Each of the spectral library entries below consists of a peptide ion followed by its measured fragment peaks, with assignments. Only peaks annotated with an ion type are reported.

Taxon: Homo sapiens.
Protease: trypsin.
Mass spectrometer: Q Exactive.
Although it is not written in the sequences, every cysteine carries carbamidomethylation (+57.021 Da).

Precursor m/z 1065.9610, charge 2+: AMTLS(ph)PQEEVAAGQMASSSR
175.0897 6 a2
226.1186 5 int. PQ
262.1508 6 y2
286.1227 9 b3-18
304.1323 13 b3
349.1845 7 y3
436.2159 12 y4
507.2546 12 y5
638.2948 10 y6
766.3531 8 y7
808.8728 17 y16-98^2
823.3702 52 y8
840.3969 11 b8-98
894.4108 69 y9
965.4544 100 y10
1193.5587 46 y12
1322.6052 36 y13
1450.6580 24 y14
1547.7092 67 y15
Confidence: near certain